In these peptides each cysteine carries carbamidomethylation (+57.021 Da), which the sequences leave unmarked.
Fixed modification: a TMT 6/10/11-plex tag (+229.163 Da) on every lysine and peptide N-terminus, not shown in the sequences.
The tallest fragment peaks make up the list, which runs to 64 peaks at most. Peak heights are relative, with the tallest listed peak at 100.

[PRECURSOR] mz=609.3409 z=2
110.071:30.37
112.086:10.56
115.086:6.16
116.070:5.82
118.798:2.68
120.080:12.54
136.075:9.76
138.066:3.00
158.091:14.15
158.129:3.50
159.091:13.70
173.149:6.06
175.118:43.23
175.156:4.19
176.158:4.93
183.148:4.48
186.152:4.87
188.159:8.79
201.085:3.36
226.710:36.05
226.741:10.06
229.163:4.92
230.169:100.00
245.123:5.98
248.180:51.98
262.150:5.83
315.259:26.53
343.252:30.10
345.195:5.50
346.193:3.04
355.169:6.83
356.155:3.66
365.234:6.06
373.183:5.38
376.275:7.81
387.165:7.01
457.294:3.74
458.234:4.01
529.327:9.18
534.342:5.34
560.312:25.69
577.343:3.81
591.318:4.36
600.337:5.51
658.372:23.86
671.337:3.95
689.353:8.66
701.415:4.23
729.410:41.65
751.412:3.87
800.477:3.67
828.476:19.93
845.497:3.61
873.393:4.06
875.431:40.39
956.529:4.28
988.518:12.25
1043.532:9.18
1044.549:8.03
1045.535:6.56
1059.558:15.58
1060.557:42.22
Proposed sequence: IWEAVQSR (confidence 0.99)
PTMs: only the fixed ones | Elemental formula: C52[13C]4H89N14[15N]O15 | Calculated mass: 1216.6767 Da | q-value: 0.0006 | Measured neutral mass: 1216.667 Da | Order not fixed by the main ion series: none
Peak identities:
| m/z | ion |
|---|---|
| 175.118 | y1 |
| 262.150 | y2 |
| 560.312 | y5 |
| 689.353 | y6 |
| 875.431 | y7 |
| 343.252 | b1 |
| 529.327 | b2 |
| 658.372 | b3 |
| 729.410 | b4 |
| 828.476 | b5 |
| 956.529 | b6 |
| 158.091 | y1-17 |
| 245.123 | y2-17 |
| 373.183 | y3-17 |
| 671.337 | y6-18 |
| 315.259 | a1 |
| 701.415 | a4 |
| 800.477 | a5 |
| 600.337 | parent-18^2 |
| 201.085 | internal EA |
| 387.165 | internal WEA |
| 112.086 | imm(R-17) |
| 159.091 | imm(W) |
| 230.169 | whole tag |

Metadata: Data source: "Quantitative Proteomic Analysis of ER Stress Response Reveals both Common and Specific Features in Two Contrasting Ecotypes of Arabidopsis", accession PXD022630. The sample was taken from Arabidopsis thaliana. Whole 9-day-old seedlings treated 12 h with 5 µg/mL tunicamycin or untreated; urea lysis, TCA precipitation, trypsin digestion, TMT labelling, high-pH reverse-phase fractionation, nanoLC-MS/MS on Q Exactive Plus. Recorded for this sample: material: whole seedlings. The peptides result from digestion with trypsin. Fragment ions were generated by HCD.